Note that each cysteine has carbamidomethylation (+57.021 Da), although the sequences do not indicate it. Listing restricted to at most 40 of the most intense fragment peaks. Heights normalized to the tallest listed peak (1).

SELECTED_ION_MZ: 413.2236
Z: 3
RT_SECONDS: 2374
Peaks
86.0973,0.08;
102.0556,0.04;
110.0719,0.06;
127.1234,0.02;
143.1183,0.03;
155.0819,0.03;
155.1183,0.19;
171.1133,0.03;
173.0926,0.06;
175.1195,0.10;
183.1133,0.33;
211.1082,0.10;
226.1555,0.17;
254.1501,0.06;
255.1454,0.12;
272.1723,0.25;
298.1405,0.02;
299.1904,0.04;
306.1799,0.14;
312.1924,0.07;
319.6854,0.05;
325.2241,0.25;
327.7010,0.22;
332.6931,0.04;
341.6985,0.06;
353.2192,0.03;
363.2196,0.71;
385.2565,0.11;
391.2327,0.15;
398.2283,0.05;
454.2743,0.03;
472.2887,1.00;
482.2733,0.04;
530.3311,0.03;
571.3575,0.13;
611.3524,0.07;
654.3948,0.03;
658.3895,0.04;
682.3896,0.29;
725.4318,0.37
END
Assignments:
ion	m/z
y1	175.1195
y4	530.3311
y5	658.3895
y6 2+	398.2283
a2	173.0926
L/I immonium	86.0973
E immonium	102.0556
H immonium	110.0719
Candidate peptides:
#1 AEIEHQLLER | 45%
#2 AELEHQLLER | 45%
I/L variants: identical fragment masses.
Observed mass: 1236.649 Da

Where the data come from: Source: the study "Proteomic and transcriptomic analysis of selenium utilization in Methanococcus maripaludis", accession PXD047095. The sample is from Methanococcus maripaludis. The sample: strain: JJ (DSM 2067); genome: CP026606; material: cells; medium: McSe medium. Cleaved with trypsin. Measured on Q Exactive (HCD).